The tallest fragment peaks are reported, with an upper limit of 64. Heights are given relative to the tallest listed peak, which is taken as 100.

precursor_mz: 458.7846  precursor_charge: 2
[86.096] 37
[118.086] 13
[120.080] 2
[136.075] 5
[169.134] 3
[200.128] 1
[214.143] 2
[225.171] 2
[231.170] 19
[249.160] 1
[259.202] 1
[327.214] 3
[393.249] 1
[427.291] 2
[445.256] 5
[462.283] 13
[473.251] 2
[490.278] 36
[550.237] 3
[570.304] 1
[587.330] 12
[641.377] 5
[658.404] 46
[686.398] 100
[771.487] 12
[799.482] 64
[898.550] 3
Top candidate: RLGYPVLV
Conf.: 0.99
Elemental formula: C44H73N11O10
Share of listed intensity explained: 93%
Cleavages seen: 5 of 7
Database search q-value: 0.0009
Source protein: Multifunctional protein CAD (CAD, P27708)
Organism: Homo sapiens
Neutral mass: 915.555 Da
Interpreted peaks: immonium L/I = 86.10; y1 = 118.09; immonium Y = 136.08; y2 = 231.17; b3 = 327.21; y4 = 427.29; a4 = 462.28; b4-NH3 = 473.25; b4 = 490.28; b5-NH3 = 570.30; b5 = 587.33; a6 = 658.40; b6 = 686.40; a7 = 771.49; b7 = 799.48

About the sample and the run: The specimen is from Homo sapiens. Experimental condition: run type: fraction series; strain: SK-N-MC expressing HLA-A*02:01; material: cells; health: Ewing sarcoma; treatment: untreated; extract: HLA class I peptides (bb7.2 immunoprecipitation); fraction: 5. Undigested sample; no protease applied. Analysis was carried out on Orbitrap Fusion.